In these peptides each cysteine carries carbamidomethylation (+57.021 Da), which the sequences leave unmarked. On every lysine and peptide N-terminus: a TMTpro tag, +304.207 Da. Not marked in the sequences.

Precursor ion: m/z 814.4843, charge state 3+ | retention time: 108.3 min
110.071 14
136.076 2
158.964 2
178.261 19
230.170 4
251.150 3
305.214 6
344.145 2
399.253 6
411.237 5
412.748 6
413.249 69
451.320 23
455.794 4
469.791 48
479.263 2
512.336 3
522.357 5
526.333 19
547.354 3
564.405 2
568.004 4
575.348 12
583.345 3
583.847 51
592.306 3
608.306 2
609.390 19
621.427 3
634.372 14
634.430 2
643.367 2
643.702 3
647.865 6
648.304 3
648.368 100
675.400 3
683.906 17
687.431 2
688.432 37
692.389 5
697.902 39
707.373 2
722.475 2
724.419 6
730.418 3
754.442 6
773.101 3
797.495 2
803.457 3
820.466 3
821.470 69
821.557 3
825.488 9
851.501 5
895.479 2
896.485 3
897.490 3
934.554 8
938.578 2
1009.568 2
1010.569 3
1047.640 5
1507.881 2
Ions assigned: y1 +K (451.320); y2 +A (522.357); y3 +S (609.390); y4 +D (724.419); y5 +P (821.470); y5^2+ (411.237); y6 +I (934.554); y7 +L (1047.640); b3 +NGV (575.348); b4 +I (688.432); b5 +H (825.488); b5^2+ (413.249); b6 +L (938.578); b6^2+ (469.791); b7^2+ +I (526.333); b8^2+ +D (583.847); b9^2+ +E (648.368); b10^2+ +V (697.902); b11 +L (1507.881); b11^2+ (754.442); y5-H2O (803.457); a3 (547.354); a5 (797.495); internal-IH (251.150); internal-DEV (344.145); internal-HLID (479.263); immonium H (110.071); whole tag (305.214)
Proposed sequence: NGVIHLIDEVLIPDSAK (confidence 99%)
Explained intensity: 79%; Protein: Periostin (Postn, Q62009); Organism: Mus musculus; Measured neutral mass: 2440.431 Da

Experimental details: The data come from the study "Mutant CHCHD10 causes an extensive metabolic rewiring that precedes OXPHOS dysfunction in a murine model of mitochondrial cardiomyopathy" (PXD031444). Sample from Mus musculus. Sample conditions: material: heart. The peptides result from digestion with trypsin. The spectra come from Orbitrap Fusion Lumos, and fragmentation was by HCD.